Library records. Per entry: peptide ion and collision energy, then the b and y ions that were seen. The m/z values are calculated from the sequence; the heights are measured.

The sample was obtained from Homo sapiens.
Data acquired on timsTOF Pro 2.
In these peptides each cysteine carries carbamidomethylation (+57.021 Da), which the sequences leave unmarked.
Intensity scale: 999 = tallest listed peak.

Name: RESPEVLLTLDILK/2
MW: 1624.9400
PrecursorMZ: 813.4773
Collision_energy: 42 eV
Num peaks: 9
488.308 999 y4
599.278 488 b5
601.392 684 y5
698.347 606 b6
811.431 677 b7
924.515 661 b8
928.608 771 y8
1253.674 417 b11
1366.758 322 b12

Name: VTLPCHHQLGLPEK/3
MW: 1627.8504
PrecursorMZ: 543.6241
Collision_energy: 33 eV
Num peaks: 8
276.155 564 y2
373.208 999 y3
529.791 382 y9++
543.314 553 y5
656.398 386 y6
658.332 356 y11++
784.456 480 y7
921.515 424 y8

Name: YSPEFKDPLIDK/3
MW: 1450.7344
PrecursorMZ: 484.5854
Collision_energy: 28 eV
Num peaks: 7
375.224 837 y3
585.361 965 y5
601.327 862 y10++
700.388 700 y6
828.483 999 y7
975.551 922 y8
1104.594 922 y9

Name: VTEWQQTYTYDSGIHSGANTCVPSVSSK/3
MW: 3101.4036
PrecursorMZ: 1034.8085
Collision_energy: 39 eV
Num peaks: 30
321.177 447 y3
330.166 321 b3
420.245 408 y4
516.245 439 b4
604.330 611 y6
644.304 783 b5
703.398 302 y7
715.838 885 y14++
772.362 427 b6
772.380 278 y15++
844.407 282 y17++
863.429 121 y8
873.410 321 b7
901.921 313 y18++
905.408 255 b15++
948.924 321 b16++
964.477 419 y9
983.452 372 y19++
1012.953 439 b18++
1033.976 999 y20++
1036.473 517 b8
1069.974 396 b19++
1078.520 376 y10
1115.508 572 y21++
1120.498 478 b20++
1149.557 317 y11
1166.031 599 y22++
1230.061 266 y23++
1250.048 353 b22++
1294.090 478 y24++

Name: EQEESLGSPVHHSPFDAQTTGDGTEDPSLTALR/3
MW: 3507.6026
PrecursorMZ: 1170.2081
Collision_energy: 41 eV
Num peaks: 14
460.288 243 y4
660.404 444 y6
757.457 590 y7
860.363 597 b8
888.895 534 b16++
924.413 895 b17++
988.443 62 b18++
1001.526 270 y9
1158.541 999 y22++
1175.515 534 b22++
1319.070 562 b25++
1331.644 486 y13
1376.584 506 b26++
1626.258 250 y31++

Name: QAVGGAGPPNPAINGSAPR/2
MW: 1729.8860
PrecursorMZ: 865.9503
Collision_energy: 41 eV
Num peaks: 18
343.209 648 y3
413.214 999 b5
430.241 758 y4
487.262 152 y5
541.273 717 b7
601.305 523 y6
714.389 593 y7
735.378 558 b9
785.426 703 y8
849.421 331 b10
882.479 496 y9
996.522 496 y10
1093.575 751 y11
1190.628 627 y12
1247.649 441 y13
1318.686 565 y14
1432.729 902 y16
1531.798 407 y17

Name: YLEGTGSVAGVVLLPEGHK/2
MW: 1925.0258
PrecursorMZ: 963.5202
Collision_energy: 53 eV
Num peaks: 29
277.155 151 b2
284.172 53 y2
341.193 109 y3
406.197 98 b3
463.219 144 b4
470.236 127 y4
564.266 119 b5
567.289 999 y5
621.288 93 b6
680.373 437 y6
708.320 122 b7
793.457 320 y7
807.388 152 b8
878.425 36 b9
892.525 81 y8
935.447 86 b10
991.594 189 y9
1034.515 64 b11
1048.615 279 y10
1119.652 247 y11
1133.584 75 b12
1218.720 100 y12
1246.668 10 b13
1305.753 62 y13
1359.752 41 b14
1362.774 55 y14
1463.822 136 y15
1520.843 92 y16
1649.886 81 y17

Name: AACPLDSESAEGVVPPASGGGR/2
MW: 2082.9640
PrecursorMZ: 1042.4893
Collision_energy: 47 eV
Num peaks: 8
433.215 336 y5
601.305 866 y7
698.358 999 y8
953.516 671 y11
1002.420 593 b10
1082.559 539 y12
1188.484 297 b12
1580.726 70 b16